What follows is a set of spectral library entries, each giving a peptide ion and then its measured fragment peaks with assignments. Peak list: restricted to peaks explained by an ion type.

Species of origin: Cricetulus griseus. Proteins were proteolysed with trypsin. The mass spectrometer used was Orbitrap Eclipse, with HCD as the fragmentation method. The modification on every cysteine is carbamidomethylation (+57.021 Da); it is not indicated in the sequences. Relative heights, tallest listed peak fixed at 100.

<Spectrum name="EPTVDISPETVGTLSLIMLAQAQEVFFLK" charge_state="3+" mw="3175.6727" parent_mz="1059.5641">
<moz>227.176 260.197 407.265 409.205 524.235 554.333 637.318 653.408 655.326 724.347 742.359 782.430 893.477 910.501 981.535 1092.553 1109.595 1110.601 1168.589 1180.627 1293.720 1294.717 1424.767 1537.832</moz>
<rel_int>12 26 25 20 36 54 28 12 42 28 28 18 17 31 52 17 46 51 25 100 42 43 46 20</rel_int>
<annotation>"int. LI" "y2" "y3" "b4-H2O" "b5-H2O" "y4" "b6-H2O" "y5" "b6" "b7-H2O" "b7" "y6" "y7-NH3" "y7" "y8" "y9-NH3" "y9" "y9 M+1" "b11" "y10" "y11" "y11 M+1" "y12" "y13"</annotation>
</Spectrum>
Conf.: very high, 99%

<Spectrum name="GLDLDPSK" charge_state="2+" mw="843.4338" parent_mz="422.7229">
<moz>101.107 129.102 130.086 143.117 147.112 157.096 171.113 185.092 201.123 229.118 234.145 286.139 313.186 331.197 344.144 446.225 559.305 674.332</moz>
<rel_int>2 27 5 100 18 3 24 3 15 14 4 8 4 51 3 7 11 52</rel_int>
<annotation>"Imm-K" "y1-H2O" "y1-NH3" "a2" "y1" "int. PS-CO" "b2" "int. PS" "int. LD-CO" "int. LD" "y2" "b3" "y3-H2O" "y3" "int. DLD" "y4" "y5" "y6"</annotation>
</Spectrum>
Conf.: very high, 99%

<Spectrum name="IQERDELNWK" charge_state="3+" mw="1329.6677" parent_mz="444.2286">
<moz>147.112 159.091 225.123 242.149 333.191 447.237 480.749 529.239 536.258 545.268 560.319 600.293 600.785 609.298 689.367 771.365</moz>
<rel_int>27 40 4 6 17 6 6 5 9 48 5 17 67 100 5 10</rel_int>
<annotation>"y1" "Imm-W" "b2-NH3" "b2" "y2" "y3" "y7^2" "int. QERD" "y8-H2O^2" "y8^2" "y4" "y9-H2O^2" "y9-NH3^2" "y9^2" "y5" "b6"</annotation>
</Spectrum>
Conf.: very high, 99%

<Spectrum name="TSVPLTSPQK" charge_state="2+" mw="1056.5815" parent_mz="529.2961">
<moz>129.102 130.086 147.112 161.091 171.076 189.087 270.144 372.227 376.718 385.723 435.257 459.257 560.300 673.381 770.438 869.511</moz>
<rel_int>47 7 18 7 14 22 34 15 4 48 6 8 16 9 100 8</rel_int>
<annotation>"y1-H2O" "y1-NH3" "y1" "a2" "b2-H2O" "b2" "b3-H2O" "y3" "y7-H2O^2" "y7^2" "y8^2" "y4" "y5" "y6" "y7" "y8"</annotation>
</Spectrum>
Conf.: very high, 99%